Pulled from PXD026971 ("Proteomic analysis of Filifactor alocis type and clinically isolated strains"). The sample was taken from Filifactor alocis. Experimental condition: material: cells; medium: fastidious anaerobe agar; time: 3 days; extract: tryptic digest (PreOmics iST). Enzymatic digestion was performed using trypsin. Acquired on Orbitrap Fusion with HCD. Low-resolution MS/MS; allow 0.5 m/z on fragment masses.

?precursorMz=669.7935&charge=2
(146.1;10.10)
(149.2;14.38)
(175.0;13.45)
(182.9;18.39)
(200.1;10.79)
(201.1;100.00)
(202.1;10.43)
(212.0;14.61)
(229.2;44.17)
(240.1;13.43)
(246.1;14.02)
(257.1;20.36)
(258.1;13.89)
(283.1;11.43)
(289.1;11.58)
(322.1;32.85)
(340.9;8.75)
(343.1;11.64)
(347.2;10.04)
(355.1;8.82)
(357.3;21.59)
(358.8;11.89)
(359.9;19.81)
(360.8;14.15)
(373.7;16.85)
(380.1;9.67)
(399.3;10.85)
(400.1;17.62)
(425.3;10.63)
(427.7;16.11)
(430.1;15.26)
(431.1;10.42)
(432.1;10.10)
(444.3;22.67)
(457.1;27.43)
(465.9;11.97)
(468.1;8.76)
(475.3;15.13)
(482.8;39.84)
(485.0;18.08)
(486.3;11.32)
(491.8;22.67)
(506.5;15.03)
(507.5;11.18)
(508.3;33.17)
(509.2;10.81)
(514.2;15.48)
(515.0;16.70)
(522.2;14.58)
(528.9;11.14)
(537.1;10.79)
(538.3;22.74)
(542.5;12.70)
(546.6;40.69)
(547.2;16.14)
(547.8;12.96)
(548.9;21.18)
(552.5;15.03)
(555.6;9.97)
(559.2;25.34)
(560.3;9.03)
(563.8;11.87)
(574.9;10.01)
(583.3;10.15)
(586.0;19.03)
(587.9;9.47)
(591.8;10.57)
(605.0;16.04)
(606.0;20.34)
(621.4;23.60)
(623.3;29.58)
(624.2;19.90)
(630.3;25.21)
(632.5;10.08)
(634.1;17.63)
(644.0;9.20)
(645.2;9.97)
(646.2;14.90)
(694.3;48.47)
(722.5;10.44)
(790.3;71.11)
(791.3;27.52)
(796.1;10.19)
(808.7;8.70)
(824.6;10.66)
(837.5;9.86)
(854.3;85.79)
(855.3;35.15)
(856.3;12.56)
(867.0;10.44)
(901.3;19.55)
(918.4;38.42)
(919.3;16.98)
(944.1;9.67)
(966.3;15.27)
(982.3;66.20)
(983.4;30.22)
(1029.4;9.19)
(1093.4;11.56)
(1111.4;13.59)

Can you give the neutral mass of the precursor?
First m/z − 1.00728, then × 2: 1337.572 Da.

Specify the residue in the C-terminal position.
R (arginine).

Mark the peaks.
175.0 (y1), 201.1 (a2), 229.2 (b2), 322.1 (y2), 357.3 (b3), 427.7 (y7^2), 491.8 (y8^2), 508.3 (y4), 509.2 (y4+i), 623.3 (y5), 645.2 (b5), 694.3 (y6), 854.3 (y7), 855.3 (y7+i), 918.4 (b8), 919.3 (b8+i), 982.3 (y8), 983.4 (y8+i), 1093.4 (y9-NH3)

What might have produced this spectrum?
- DLQQC(cam)ADSVM(ox)R, probability 99%

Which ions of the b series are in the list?
b2, b3, b5 and b8.

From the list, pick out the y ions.
y1, y2, y4, y5, y6, y7 and y8.

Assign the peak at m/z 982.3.
For m/z 982.3, the assignment is y8: the last 8 residues (QCADSVMR), charge 1+.

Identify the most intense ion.
The peak at m/z 201.1 is a2: the first 2 residues (DL), charge 1+, minus CO.